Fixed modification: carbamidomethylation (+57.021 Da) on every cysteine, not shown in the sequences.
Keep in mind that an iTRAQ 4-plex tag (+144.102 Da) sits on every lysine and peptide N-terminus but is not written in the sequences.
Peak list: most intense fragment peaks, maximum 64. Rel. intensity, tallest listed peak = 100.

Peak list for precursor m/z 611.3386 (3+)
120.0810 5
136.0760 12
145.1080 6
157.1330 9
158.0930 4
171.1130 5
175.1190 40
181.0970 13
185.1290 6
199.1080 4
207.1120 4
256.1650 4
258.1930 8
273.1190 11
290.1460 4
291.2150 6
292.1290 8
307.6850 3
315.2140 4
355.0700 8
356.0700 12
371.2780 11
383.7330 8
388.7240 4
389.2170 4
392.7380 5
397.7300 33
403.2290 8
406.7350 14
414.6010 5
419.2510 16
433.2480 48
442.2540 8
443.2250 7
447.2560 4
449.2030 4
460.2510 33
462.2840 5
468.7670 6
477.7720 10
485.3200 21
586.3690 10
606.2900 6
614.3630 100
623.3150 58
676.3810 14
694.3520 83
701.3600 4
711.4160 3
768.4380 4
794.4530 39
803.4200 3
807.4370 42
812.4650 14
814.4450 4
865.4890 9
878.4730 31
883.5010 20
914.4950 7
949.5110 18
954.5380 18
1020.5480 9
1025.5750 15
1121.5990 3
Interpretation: IINEPTAAAIAYGLDR (very high, 99%)
Molecular formula: C79[13C]3H134N21[15N]O25; Share of listed intensity explained: 74%; Bond coverage: 15 of 15; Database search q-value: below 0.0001
Assignments: 136.0760 imm Y; 145.1080 cleaved tag; 157.1330 int(AI-CO); 158.0930 y1-NH3; 171.1130 int(GL); 175.1190 y1; 181.0970 int(PT-H2O); 185.1290 int(AI); 199.1080 int(PT); 256.1650 int(AAI); 258.1930 b1; 273.1190 y2-NH3; 290.1460 y2; 292.1290 int(AYG); 371.2780 b2; 403.2290 y3; 443.2250 y4-NH3; 449.2030 int(YGLD); 460.2510 y4; 485.3200 b3; 586.3690 a4; 606.2900 y5-NH3; 614.3630 b4; 623.3150 y5; 694.3520 y6; 711.4160 b5; 794.4530 b6-H2O; 807.4370 y7; 812.4650 b6; 865.4890 b7-H2O; 878.4730 y8; 883.5010 b7; 949.5110 y9; 954.5380 b8; 1020.5480 y10; 1025.5750 b9; 1121.5990 y11

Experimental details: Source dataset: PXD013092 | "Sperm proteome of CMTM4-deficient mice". The biological material was derived from Mus musculus. Experimental condition: material: sperm; itraq mix: Cmtm4 knockout and wild type. The proteins had been digested by trypsin. The spectra were recorded on Q Exactive.